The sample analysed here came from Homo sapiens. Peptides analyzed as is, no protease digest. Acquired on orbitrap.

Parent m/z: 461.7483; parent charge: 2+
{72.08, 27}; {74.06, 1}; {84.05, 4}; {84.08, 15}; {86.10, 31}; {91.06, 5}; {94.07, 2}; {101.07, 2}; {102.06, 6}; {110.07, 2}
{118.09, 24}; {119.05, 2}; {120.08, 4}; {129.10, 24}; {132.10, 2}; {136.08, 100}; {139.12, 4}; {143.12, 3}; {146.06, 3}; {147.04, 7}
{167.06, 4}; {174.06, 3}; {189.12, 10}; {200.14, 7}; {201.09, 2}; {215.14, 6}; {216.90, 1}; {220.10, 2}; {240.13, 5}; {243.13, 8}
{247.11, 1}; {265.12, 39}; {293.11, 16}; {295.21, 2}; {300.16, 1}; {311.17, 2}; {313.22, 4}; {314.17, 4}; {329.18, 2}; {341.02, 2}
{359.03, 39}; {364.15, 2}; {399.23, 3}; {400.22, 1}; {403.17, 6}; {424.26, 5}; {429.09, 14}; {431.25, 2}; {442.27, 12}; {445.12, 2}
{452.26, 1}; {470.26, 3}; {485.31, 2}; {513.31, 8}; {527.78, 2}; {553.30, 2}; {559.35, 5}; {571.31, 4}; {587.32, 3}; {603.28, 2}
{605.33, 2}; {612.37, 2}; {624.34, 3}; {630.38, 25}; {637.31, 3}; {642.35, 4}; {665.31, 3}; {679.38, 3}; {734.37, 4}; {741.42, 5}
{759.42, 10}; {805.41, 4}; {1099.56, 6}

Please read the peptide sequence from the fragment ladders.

Precursor: m/z 461.7483; charge: 2+; neutral mass: 921.482 Da.

Start at 19.018 (water plus a proton) and follow the y series from the C-terminus:
y1 118.09: +99.07 = V
y2 189.12: +71.03 = A
y4 431.25: +242.13 = a gap, perhaps E + L/I, or K + N
y5 559.35: +128.10 = K
y6 630.38: +71.03 = A
y7 759.42: +129.04 = E
From the end of the y ladder to the whole peptide (MH+): 163.07 = Y

b ladder as read from the N-terminus, with a proton (1.007) as the base:
b2 293.11: +292.10 = a gap, perhaps E + Y
b3 364.15: +71.04 = A
b5 605.33: +241.18 = a gap, perhaps K + L/I
b6 734.37: +129.04 = E
b7 805.41: +71.04 = A
The last b ion falls 99.07 short of MH+ minus water, which corresponds to V

b 605.33 plus y 431.25 differs from the neutral mass plus two protons by 113.08 = L/I

matched_peptide = YEAKLEAV; calculated_mass = 921.481 Da. These steps cannot tell L from I.

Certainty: 99%
Fragment matches:
  118.09 y1
  189.12 y2
  431.25 y4
  559.35 y5
  630.38 y6
  759.42 y7
  293.11 b2
  364.15 b3
  605.33 b5
  734.37 b6
  805.41 b7
  300.16 y3-H2O
  612.37 y6-H2O
  741.42 y7-H2O
  587.32 b5-H2O
  265.12 a2
  200.14 int(AK)
  201.09 int(EA)
  215.14 int(LE-CO)
  243.13 int(LE)
  311.17 int(EAK-H2O)
  313.22 int(AKL)
  314.17 int(LEA)
  329.18 int(EAK)
  442.27 int(EAKL)
  72.08 Imm-V
  84.05 Imm-E-H2O
  84.08 Imm-K-NH3
  86.10 Imm-L/I
  102.06 Imm-E
  136.08 Imm-Y